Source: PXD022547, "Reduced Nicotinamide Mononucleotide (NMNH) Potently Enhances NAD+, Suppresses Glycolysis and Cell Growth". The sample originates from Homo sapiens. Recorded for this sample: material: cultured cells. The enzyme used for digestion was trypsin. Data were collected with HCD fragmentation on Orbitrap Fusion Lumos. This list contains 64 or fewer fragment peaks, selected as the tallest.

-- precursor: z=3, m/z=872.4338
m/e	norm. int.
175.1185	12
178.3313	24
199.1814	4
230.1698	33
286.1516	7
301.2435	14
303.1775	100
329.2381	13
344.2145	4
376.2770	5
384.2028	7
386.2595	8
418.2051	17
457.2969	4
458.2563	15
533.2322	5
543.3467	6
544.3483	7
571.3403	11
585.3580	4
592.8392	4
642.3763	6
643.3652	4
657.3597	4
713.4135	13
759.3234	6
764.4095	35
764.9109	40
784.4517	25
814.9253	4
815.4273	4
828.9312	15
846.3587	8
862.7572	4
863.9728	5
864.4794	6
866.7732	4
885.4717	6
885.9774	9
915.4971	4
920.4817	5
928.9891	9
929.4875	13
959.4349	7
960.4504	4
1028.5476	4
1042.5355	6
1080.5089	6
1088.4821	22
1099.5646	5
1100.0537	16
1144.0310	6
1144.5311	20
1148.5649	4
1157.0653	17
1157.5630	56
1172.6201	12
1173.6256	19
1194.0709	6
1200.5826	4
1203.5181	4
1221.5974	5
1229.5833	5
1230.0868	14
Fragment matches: 175.12 is y1 | 303.18 is y2 | 418.21 is y3 | 533.23 is y4 | 759.32 is y6 | 846.36 is y7 | 959.43 is y8 | 1088.48 is y9 | 1203.52 is y10 | 1144.03 is y22^2 | 329.24 is b1 | 386.26 is b2 | 457.30 is b3 | 585.36 is b5 | 642.38 is b6 | 713.41 is b7 | 784.45 is b8 | 592.84 is b11^2 | 657.36 is b12^2 | 764.41 is b14^2 | 828.93 is b15^2 | 885.47 is b16^2 | 928.99 is b17^2 | 1157.07 is b21^2 | 286.15 is y2-17 | 920.48 is b17-17^2 | 301.24 is a1 | 230.17 is intact tag | 764.91 is b14^2 13C | 885.98 is b16^2 13C | 929.49 is b17^2 13C
Candidate: (tmt)-VGAGAGAAPFREVDEISPEDDQR
P(correct): 99%
Could also be: none found
Chemical formula: C108[13C]4H176N31[15N]O40
Calculated mass: 2614.2826 Da
Precursor error: -1.2 ppm
Share of listed intensity explained: 61%
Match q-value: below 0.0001
Species: Homo sapiens
Order not shown by the fragments: G4-A5, P9-R11, P18-E19